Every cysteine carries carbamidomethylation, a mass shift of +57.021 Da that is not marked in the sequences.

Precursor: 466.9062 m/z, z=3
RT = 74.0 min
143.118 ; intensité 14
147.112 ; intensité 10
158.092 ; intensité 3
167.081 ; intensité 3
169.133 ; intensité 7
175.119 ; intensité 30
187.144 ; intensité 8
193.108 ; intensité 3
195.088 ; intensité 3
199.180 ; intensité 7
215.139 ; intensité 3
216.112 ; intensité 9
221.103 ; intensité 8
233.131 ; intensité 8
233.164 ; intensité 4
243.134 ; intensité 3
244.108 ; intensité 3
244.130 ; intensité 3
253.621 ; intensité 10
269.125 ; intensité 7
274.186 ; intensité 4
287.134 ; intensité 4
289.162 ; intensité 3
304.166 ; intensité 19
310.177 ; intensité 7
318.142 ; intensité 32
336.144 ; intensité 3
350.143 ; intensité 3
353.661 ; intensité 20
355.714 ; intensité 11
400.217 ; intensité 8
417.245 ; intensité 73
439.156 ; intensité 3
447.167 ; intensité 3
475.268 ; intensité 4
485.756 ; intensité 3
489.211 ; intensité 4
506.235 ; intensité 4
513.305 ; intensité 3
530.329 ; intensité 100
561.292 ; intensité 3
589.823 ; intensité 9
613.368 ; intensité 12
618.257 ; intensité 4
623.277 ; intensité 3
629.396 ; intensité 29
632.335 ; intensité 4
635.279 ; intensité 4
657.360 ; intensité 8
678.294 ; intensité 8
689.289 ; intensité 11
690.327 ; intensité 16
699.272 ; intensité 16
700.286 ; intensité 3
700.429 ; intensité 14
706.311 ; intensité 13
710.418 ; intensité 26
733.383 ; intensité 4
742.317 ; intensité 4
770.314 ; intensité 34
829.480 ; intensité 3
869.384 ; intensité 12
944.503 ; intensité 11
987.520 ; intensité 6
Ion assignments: 175.119 y1 +R, 304.166 y2 +E, 417.245 y3 +L, 530.329 y4 +L, 629.396 y5 +V, 700.429 y6 +A, 829.480 y7 +E, 944.503 y8 +D, 318.142 b3 +M(+15.99)LG, 699.272 b6 +HDE, 350.143 b6++, 770.314 b7 +A, 869.384 b8 +V, 158.092 y1-NH3, 287.134 y2-NH3, 400.217 y3-NH3, 513.305 y4-NH3, 561.292 y10-NH3++, 506.235 b5-CH4SO, 635.279 b6-CH4SO, 706.311 b7-CH4SO, 233.131 a2, 742.317 a7, 195.088 internal-GH, 215.139 internal-LE-CO, 243.134 internal-LE, 439.156 internal-GHDE
Rank 1: M(+15.99)LGHDEAVLLER (very strong)
Formula: C59H99N17O20S
Theoretical neutral mass: 1397.6973 Da
Matched intensity: 62%
Bonds covered: 9 of 11
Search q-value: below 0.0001
Taxon: Bdellovibrio bacteriovorus
Stretches of unproven order: M1-G3

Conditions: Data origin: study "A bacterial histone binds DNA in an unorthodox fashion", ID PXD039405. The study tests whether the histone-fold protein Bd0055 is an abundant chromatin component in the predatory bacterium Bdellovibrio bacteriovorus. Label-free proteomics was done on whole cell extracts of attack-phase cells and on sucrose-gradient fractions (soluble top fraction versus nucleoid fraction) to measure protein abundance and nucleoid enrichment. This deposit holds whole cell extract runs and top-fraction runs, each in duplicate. Enzyme used for proteolysis: trypsin. The fragmentation method was HCD.